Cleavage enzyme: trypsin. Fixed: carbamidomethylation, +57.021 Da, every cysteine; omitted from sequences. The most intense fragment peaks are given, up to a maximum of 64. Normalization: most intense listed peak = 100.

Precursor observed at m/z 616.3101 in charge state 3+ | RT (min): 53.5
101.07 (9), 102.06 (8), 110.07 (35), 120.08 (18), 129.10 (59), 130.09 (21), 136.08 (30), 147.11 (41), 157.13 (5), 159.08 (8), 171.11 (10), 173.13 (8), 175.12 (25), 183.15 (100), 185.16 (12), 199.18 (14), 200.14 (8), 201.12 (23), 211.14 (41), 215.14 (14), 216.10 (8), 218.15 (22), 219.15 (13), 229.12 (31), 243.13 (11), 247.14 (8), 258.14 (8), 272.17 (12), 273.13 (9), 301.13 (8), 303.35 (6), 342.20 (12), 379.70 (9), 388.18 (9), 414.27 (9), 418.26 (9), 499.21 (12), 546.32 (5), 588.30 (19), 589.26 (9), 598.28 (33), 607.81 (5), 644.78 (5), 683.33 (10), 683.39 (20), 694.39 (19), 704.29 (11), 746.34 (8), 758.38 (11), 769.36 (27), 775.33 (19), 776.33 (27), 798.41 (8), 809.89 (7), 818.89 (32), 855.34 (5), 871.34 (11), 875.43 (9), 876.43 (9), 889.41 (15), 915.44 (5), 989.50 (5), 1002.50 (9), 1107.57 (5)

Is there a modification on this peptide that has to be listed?
None to report.

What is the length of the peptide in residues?
Peptide length = 18 residues.

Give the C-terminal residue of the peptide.
Lysine, i.e. K.

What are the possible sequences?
{"PLVGDNGSGMHVHQSLAK": "firm"}

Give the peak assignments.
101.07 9 Imm-Q
102.06 8 unknown
110.07 35 Imm-H
120.08 18 unknown
129.10 59 y1-H2O
130.09 21 y1-NH3
136.08 30 unknown
147.11 41 y1
157.13 5 unknown
159.08 8 unknown
171.11 10 unknown
173.13 8 unknown
175.12 25 unknown
183.15 100 a2
185.16 12 unknown
199.18 14 unknown
200.14 8 y2-H2O
201.12 23 y2-NH3
211.14 41 b2
215.14 14 unknown
216.10 8 int QS
218.15 22 y2
219.15 13 unknown
229.12 31 unknown
243.13 11 unknown
247.14 8 unknown
258.14 8 unknown
272.17 12 unknown
273.13 9 unknown
301.13 8 unknown
303.35 6 unknown
342.20 12 unknown
379.70 9 unknown
388.18 9 unknown
414.27 9 unknown
418.26 9 y4
499.21 12 unknown
546.32 5 y5
588.30 19 unknown
589.26 9 unknown
598.28 33 unknown
607.81 5 unknown
644.78 5 unknown
683.33 10 y13²⁺
683.39 20 unknown
694.39 19 unknown
704.29 11 unknown
746.34 8 unknown
758.38 11 unknown
769.36 27 y15²⁺
775.33 19 unknown
776.33 27 unknown
798.41 8 unknown
809.89 7 y16-H2O²⁺
818.89 32 y16²⁺
855.34 5 unknown
871.34 11 unknown
875.43 9 y17²⁺
876.43 9 unknown
889.41 15 unknown
915.44 5 unknown
989.50 5 unknown
1002.50 9 unknown
1107.57 5 y10

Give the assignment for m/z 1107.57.
m/z 1107.57 is y10: the last 10 residues (GMHVHQSLAK), charge 1+.

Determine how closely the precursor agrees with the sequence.
Compared with the calculated m/z (616.3125), the error amounts to -3.8 ppm.

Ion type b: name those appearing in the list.
b2.

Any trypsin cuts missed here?
Zero.